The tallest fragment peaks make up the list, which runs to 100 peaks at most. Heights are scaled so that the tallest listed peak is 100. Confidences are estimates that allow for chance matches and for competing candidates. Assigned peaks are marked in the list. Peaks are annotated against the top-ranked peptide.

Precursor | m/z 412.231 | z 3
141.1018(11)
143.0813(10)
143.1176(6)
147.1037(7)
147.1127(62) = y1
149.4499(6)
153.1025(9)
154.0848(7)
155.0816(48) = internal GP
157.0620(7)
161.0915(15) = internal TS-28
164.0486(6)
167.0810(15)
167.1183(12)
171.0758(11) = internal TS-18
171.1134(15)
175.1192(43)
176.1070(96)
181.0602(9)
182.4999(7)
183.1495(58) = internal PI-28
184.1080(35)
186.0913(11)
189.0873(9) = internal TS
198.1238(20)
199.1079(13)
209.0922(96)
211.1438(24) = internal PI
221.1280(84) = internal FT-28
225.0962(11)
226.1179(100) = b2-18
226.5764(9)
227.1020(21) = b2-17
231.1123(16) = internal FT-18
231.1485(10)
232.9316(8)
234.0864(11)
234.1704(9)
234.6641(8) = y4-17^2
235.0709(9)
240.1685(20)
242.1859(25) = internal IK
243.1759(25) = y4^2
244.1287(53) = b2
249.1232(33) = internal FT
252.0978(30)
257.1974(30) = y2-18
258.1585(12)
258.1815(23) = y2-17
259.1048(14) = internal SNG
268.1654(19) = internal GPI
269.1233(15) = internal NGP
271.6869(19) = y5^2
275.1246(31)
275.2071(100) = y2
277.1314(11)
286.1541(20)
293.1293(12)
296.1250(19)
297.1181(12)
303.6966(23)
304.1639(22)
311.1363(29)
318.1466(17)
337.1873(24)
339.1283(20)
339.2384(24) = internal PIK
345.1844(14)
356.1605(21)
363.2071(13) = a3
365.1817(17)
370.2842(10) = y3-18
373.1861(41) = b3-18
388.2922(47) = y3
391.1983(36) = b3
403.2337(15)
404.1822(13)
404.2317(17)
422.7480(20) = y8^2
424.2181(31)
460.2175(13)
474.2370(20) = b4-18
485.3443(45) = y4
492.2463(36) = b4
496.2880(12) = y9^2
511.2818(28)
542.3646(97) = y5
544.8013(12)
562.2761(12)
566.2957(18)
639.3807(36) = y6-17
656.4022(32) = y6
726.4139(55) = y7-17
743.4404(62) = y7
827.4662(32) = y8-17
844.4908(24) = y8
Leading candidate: DKFTSNGPIKK
Assignment confidence: 0.99
Modified residues: none
Monoisotopic mass: 1233.6717 Da
Share of listed intensity explained: 59%
Cleavages seen: 9 of 10
Source protein: Glutathione-dependent formaldehyde-activating enzyme (MMYC01_208086, A0A175VZ96)
Residues: 49-59
Taxon: Madurella mycetomatis
Precursor neutral mass: 1233.671 Da
Stretches of unproven order: D1-K2

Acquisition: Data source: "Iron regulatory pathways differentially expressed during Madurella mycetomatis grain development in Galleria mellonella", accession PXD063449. The origin of the sample is Madurella mycetomatis. Sample details: strain: MM55; material: mycelia; treatment: iron limitation; time: 7 days; medium: iron-deplete yeast nitrogen base with glucose and glutamine, pH 6.5; extract: SDS lysate, FASP tryptic digest. The protease here was trypsin. Run on Q Exactive, fragmented with HCD.